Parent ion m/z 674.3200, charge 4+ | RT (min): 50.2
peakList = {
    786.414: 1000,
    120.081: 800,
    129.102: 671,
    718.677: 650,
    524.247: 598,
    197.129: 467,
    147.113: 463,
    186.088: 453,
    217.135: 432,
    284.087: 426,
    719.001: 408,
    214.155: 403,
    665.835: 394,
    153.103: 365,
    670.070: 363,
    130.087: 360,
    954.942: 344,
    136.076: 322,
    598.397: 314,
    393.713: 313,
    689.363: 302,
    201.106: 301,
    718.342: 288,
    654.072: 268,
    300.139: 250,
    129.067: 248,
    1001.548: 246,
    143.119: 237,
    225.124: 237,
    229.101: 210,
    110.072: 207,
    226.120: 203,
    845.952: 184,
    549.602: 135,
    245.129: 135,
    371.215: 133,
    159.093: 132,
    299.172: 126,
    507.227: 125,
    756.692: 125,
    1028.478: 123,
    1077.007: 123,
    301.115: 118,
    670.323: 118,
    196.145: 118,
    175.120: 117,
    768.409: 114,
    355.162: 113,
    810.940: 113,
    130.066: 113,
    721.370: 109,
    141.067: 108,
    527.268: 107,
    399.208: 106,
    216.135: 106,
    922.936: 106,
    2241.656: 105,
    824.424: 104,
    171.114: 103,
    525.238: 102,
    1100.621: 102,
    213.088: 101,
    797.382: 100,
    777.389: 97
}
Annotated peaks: 147.113 (y1 +K), 689.363 (y5), 786.414 (y6 +P), 393.713 (y6++), 1001.548 (y8 +SK), 1100.621 (y9 +V), 549.602 (y13+++), 1028.478 (y16++ +FFD), 1077.007 (y17++ +P), 718.342 (y17+++), 756.692 (y18+++ +D), 299.172 (b3 +QLG), 954.942 (b16++), 129.102 (y1-H2O), 130.087 (y1-NH3), 768.409 (y6-H2O), 225.124 (b2-NH3), 524.247 (b5-H2O), 525.238 (b5-NH3), 214.155 (a2), 670.070 (precursor-NH3++++), 143.119 (LG-CO internal), 171.114 (LG internal), 186.088 (GQ internal), 213.088 (DP internal), 216.135 (SK internal), 217.135 (PF-CO internal), 245.129 (PF internal), 301.115 (GQD internal), 355.162 (PEQ internal), 507.227 (DPFF internal), 110.072 (H immonium), 120.081 (F immonium), 159.093 (W immonium), 670.323 (precursor-NH3++++ 13C), 718.677 (y17+++ 13C)
Rank 1: QLGQDPFFDMHMM[+15.9949]VSKPEQWVK [35%]; QLGQDPFFDMHM[+15.9949]MVSKPEQWVK [30%]; QLGQDPFFDM[+15.9949]HMMVSKPEQWVK [25%]
Too few site-determining ions to place the modification firmly.
Observed mass: 2693.251 Da

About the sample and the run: Source organism: Homo sapiens. Peptides were produced with trypsin as the protease. Fragmented using HCD.